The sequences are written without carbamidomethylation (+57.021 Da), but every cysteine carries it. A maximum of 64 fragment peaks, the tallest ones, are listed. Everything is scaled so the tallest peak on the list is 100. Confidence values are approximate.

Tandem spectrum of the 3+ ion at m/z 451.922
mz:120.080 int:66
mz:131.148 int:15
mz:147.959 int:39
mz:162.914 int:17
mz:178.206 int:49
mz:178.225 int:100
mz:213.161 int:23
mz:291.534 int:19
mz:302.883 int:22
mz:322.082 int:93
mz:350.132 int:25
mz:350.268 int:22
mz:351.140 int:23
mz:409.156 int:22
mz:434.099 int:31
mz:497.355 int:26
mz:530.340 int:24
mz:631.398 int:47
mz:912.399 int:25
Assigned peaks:
y3 530.34
y4 631.40
b3 350.13
immonium F 120.08
Leading candidate: FSDFLLTK(+114.04)LR
Probability correct: 0.90
PTMs: a diglycine remnant of ubiquitin on K8; Intensity explained: 24%; Cleavages seen: 3 of 9; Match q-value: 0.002; Organism: Homo sapiens

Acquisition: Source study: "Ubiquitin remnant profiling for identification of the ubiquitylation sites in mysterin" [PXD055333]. Species sampled: Homo sapiens. Proteolysis was carried out with trypsin. The spectra come from Orbitrap Fusion Lumos, and fragmentation was by HCD.